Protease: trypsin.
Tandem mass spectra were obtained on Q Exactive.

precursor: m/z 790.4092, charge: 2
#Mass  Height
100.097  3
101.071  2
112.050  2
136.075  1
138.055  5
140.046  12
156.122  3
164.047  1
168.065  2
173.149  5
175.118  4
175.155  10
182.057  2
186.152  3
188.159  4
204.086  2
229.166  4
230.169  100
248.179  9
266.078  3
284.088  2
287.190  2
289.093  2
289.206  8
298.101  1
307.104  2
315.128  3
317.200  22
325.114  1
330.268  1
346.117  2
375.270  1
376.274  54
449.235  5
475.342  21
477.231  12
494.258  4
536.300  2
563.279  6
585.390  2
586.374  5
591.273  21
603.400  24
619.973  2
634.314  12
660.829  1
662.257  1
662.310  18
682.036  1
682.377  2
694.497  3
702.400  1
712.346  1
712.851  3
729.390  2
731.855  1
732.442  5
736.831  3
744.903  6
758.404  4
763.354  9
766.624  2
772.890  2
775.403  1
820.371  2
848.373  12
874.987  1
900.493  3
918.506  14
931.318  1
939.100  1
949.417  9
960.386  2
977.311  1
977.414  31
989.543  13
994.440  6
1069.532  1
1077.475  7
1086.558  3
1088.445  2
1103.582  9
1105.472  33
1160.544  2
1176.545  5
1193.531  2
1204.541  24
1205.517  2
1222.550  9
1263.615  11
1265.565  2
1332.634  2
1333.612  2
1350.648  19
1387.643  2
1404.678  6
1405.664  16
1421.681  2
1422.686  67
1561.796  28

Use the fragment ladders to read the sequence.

The neutral mass of the precursor (m/z 790.4092, 2+) is 1578.804 Da.

y fragments, read from the C-terminus, starting with one water and one proton (19.018):
y1 376.274: +357.256 = K(+229.16)
y2 475.342: +99.068 = V
y3 603.400: +128.058 = Q
y4 732.442: +129.042 = E
y(n) 918.506: +186.064 = a gap, perhaps W, or A + D, or E + G
y(n) 989.543: +71.037 = A
y(n) 1103.582: +114.039 = N
y(n) 1263.615: +160.033 = C(+57.02)
Beyond the last y ion, up to the whole peptide (MH+): 316.20 = S with the terminal +229.16

Take a proton (1.007) as the start and read the b series from the N-terminus:
b1 317.200: +316.193 = S with the terminal +229.16
b2 477.231: +160.031 = C(+57.02)
b3 591.273: +114.042 = N
b4 662.310: +71.037 = A
b(n) 848.373: +186.063 = a gap, perhaps W, or A + D, or E + G
b(n) 977.414: +129.041 = E
b(n) 1105.472: +128.058 = Q
b(n) 1204.541: +99.069 = V
Between the last b ion and the whole peptide (MH+ - H2O): 357.26 = K(+229.16)

The steps fix [TMT6plex]-SC[Carbamidomethyl]NA<186.063>EQVK[TMT6plex], where a mass stands for residues that they leave open.

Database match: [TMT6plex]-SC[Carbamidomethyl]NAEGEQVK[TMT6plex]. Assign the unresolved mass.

- EG: calculated 186.064, observed 186.063
Its calculated mass is 1578.808 Da, and the precursor gives 1578.804.

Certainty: very strong, 99%
Marked peaks:
imm(Q) 101.071
cleaved tag 230.169
a1 289.206
internal NAE 315.128
b1 317.200
internal C[Carbamidomethyl]NA 346.117
y1 376.274
a2 449.235
y2 475.342
b2 477.231
a3 563.279
y3-H2O 585.390
y3-NH3 586.374
b3 591.273
y3 603.400
a4 634.314
b4 662.310
y4 732.442
b6 848.373
y6-H2O 900.493
y6 918.506
a7 949.417
b7-NH3 960.386
b7 977.414
y7 989.543
a8 1077.475
y8-NH3 1086.558
b8-NH3 1088.445
y8 1103.582
b8 1105.472
a9 1176.545
b9 1204.541
y9 1263.615